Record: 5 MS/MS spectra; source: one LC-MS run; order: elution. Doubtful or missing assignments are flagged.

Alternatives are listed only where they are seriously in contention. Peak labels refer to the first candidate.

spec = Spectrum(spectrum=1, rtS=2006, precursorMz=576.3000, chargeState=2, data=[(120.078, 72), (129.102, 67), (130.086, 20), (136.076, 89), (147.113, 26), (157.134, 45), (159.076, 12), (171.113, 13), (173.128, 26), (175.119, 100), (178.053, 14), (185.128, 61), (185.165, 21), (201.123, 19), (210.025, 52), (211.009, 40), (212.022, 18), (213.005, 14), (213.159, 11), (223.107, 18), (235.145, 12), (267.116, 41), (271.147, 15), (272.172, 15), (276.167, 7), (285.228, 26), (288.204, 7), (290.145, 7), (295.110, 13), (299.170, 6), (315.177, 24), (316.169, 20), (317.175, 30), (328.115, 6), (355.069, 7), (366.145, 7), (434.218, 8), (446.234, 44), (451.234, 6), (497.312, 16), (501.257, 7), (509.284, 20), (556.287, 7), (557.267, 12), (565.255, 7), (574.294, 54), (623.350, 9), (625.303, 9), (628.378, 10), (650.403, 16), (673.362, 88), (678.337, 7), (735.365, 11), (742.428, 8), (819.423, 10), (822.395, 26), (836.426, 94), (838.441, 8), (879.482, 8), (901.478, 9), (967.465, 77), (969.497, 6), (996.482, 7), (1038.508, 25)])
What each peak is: y_1 175.119, y_7 836.426, Y immonium 136.076, y_6 673.362, y_8 967.465, b_2 185.128, y_5 574.294, a_2 157.134, y_4 446.234, internal-MY-CO 267.116, y_9 1038.508, b_3 316.169, internal-MY 295.110, y_5-NH3 557.267, y_2 290.145, y_5-H2O 556.287, internal-AMY 366.145
Best hit: LAMYVQGVDR - 99%
Mass error: +4.3 ppm
Backbone bonds with an ion: 8 of 9

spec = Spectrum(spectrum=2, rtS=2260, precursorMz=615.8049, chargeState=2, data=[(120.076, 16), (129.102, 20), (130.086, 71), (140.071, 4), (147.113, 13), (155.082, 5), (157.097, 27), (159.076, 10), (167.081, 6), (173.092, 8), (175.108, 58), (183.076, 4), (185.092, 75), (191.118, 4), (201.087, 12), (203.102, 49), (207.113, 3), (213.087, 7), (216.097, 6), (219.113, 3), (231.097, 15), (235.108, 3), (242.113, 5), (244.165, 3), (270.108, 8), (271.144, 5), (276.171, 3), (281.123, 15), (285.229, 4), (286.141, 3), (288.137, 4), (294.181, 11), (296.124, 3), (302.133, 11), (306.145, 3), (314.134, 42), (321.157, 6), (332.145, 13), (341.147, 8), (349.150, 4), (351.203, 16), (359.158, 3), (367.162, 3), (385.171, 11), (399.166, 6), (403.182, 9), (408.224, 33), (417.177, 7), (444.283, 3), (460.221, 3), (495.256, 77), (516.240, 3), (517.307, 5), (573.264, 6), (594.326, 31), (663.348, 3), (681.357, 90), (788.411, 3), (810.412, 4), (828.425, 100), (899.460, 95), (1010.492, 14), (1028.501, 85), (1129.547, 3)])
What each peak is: y_7 828.425, y_8 899.460, y_9 1028.501, b_2-H2O 185.092, a_2 175.108, b_2 203.102, b_3-H2O 314.134, internal-TE 231.097, y_9-H2O 1010.492, b_3 332.145, internal-EA 201.087, internal-TEA 302.133, b_4-H2O 385.171, b_4 403.182, internal-EA-CO 173.092, internal-TE-H2O 213.087, internal-EA-H2O 183.076, y_10 1129.547
Best hit: TTEAHRAAAM(ox)R - 40%

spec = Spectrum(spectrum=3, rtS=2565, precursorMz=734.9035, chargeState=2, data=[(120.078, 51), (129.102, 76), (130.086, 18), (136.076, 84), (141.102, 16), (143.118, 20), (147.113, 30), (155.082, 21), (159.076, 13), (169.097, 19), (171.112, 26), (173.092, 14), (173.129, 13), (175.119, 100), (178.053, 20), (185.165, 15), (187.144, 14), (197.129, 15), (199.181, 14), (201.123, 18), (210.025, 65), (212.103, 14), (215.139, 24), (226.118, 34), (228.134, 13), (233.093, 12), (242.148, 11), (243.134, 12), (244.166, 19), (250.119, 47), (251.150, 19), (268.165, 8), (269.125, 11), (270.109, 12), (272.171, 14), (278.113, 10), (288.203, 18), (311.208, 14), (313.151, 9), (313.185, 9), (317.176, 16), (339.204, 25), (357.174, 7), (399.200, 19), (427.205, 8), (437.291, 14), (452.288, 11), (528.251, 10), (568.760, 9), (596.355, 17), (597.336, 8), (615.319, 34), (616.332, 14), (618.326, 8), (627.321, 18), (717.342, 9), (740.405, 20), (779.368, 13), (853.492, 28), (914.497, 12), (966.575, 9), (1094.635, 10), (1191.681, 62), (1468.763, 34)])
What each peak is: y_1 175.119, Y immonium 136.076, y_11 1191.681, a_2 250.119, internal-PGA 226.118, y_7 853.492, internal-PGAI 339.204, y_6 740.405, y_5 627.321, y_11^2 596.355, internal-PGAIL 452.288, internal-GAI 242.148, y_10 1094.635, y_4 528.251, b_2 278.113, y_8 966.575, y_3 427.205
Best hit: NYPGAILIVTHDR - 99%
Mass error: +6.1 ppm
Backbone bonds with an ion: 9 of 12

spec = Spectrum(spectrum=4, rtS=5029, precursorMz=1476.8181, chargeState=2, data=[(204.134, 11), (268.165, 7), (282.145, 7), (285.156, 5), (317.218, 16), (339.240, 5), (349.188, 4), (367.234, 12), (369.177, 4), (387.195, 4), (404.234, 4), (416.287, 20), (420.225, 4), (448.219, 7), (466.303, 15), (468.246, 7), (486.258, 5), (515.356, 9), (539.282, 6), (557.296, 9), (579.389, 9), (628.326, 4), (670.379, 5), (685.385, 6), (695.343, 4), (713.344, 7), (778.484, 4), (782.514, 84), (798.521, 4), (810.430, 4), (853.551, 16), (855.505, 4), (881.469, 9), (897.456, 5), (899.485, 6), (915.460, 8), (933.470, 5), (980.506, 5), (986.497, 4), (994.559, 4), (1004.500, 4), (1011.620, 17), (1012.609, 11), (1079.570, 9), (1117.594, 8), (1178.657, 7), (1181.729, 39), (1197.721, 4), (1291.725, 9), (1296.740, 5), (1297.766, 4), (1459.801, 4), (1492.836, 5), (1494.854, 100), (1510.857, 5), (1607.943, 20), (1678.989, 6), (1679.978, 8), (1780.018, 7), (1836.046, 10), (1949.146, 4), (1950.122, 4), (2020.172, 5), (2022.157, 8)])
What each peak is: b_18 1836.046, b_9-H2O 881.469, y_11 1117.594, b_9 899.485, y_19-NH3 1950.122, b_8-H2O 810.430, b_20-H2O^2 994.559, b_10 986.497, b_19 1949.146
Best hit: KASEAELVASALPRLDALIGEGATTVEIK - 35%

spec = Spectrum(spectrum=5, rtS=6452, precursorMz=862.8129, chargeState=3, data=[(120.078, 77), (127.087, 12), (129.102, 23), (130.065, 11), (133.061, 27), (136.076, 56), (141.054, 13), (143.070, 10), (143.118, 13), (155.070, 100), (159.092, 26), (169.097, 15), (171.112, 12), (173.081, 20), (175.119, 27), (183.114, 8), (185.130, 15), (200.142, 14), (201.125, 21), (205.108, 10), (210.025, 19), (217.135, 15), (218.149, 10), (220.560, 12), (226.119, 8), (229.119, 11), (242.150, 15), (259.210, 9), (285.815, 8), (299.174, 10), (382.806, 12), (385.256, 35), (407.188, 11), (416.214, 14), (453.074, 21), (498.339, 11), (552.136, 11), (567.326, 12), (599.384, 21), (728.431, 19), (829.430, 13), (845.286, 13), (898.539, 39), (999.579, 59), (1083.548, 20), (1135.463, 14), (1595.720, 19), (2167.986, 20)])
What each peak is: y_9 999.579, y_8 898.539, y_3 385.256, y_1 175.119, a_2 201.125, y_5 599.384, b_11 1083.548, y_6 728.431, b_2 229.119, y_4 498.339, internal-GPA 226.119
Best hit: DLGPALSPFNAFMILTGIETLPLR - 90%
Mass error: +9.3 ppm
Backbone bonds with an ion: 9 of 23

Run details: The enzyme used for digestion was trypsin. The instrument used was Q Exactive.